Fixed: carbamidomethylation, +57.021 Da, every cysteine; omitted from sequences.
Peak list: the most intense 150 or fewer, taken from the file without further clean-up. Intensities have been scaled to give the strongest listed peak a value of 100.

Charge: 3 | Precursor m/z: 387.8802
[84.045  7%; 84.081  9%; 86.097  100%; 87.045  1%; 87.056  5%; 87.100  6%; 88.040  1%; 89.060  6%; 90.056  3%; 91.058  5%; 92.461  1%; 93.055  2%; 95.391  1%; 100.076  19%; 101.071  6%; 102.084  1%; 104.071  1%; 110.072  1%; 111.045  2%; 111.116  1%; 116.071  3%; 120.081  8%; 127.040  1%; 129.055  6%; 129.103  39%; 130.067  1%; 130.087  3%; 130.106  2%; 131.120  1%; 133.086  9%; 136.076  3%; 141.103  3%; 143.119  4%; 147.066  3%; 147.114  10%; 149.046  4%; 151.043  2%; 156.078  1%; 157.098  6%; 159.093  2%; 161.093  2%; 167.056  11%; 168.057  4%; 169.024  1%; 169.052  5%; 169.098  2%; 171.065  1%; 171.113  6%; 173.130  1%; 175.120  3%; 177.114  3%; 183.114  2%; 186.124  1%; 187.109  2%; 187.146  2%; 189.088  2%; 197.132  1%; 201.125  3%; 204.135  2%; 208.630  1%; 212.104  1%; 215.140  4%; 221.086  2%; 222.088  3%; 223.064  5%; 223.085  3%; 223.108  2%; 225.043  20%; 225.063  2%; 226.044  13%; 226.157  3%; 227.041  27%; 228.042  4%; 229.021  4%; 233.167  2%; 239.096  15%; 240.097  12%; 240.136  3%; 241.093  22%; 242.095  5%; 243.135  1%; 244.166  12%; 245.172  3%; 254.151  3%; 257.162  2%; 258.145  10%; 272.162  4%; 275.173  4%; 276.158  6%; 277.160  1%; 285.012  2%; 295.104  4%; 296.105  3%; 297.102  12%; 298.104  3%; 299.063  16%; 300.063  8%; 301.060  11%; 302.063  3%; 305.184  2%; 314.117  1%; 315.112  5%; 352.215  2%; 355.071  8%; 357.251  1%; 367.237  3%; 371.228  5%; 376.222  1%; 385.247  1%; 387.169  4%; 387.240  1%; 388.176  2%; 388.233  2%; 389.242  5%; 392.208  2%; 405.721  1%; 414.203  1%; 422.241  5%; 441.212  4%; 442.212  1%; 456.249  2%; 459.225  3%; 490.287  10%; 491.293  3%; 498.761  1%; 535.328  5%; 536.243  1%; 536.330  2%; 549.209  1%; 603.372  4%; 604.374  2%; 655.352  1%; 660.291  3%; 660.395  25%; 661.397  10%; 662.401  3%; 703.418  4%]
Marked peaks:
- 147.11: y1
- 275.17: y2
- 422.24: y3
- 535.33: y4
- 703.42: y6
- 352.22: y6(2+)
- 157.10: b2
- 258.15: b3
- 459.23: b5
- 130.09: y1-NH3
- 257.16: y2-H2O
- 240.14: b3-H2O
- 441.21: b5-H2O
- 129.10: a2
- 84.05: imm Q-NH3
- 84.08: imm K-NH3
- 86.10: imm L/I
- 87.06: imm N
- 101.07: imm Q
- 120.08: imm F
- 87.10: imm L/I iso1
- 130.11: a2 iso1
- 442.21: b5-H2O iso1
- 536.33: y4 iso1
Suggested sequence: GVTSNPAIFQK (99%)
Modifications: none; Molecular formula: C52H84N14O16; Intensity explained: 33%; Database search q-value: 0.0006; Residues whose order the peaks leave open: G1-V2, S4-N5, P6-A7
Apparently also in the isolation window: LGITIEK [z=2] - b2 171.11, y2 276.16, b4 385.25, y3 389.24, y4 490.29, y5 603.37, y6 660.40

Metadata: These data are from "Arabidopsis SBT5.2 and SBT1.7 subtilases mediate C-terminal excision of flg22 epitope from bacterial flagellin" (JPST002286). Sample conditions: organism: Arabidopsis thaliana; strain: Columbia; material: submerged culture medium; genotype: wild type; medium: B5 liquid medium with 1% sucrose; extract: Lys-C/trypsin digest. Proteins were digested with trypsin. Instrument: Q Exactive; fragmentation: HCD.